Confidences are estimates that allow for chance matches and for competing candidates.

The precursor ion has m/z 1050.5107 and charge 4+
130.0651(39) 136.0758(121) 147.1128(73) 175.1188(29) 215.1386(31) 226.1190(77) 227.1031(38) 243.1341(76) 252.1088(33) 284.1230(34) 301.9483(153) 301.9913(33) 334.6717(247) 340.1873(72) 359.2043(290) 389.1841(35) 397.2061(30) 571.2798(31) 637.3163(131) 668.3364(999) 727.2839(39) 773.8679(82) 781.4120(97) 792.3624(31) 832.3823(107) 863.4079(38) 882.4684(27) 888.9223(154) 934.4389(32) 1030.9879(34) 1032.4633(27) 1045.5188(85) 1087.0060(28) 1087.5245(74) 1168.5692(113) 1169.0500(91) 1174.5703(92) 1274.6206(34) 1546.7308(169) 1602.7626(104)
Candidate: NHFPSHYHSISEINLPGELYPQYTTVEYTLPPDPSR - 90%
Modifications: none
Molecular formula: C192H276N48O59
Explained intensity: 71%
Neutral mass: 4198.014 Da
Peak labels:
- y6, 668.34
- y3, 359.20
- y6++, 334.67
- b15++, 888.92
- y11++, 637.32
- imm(Y), 136.08
- b20++, 1168.57
- b14++, 832.38
- y7, 781.41
- y10, 1174.57
- y9, 1045.52
- internal PQ, 226.12
- internal EI, 243.13
- internal YPQ, 389.18
- internal PGE, 284.12
- b2, 252.11
- internal TL, 215.14
- y5, 571.28
- internal LPGE, 397.21
- y1, 175.12
- b19++, 1087.01
- y8, 882.47

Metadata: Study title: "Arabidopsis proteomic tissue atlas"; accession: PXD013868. The sample comes from Arabidopsis thaliana. The protein sample was treated with trypsin for digestion. The instrument was Q Exactive HF, and the fragmentation method was HCD.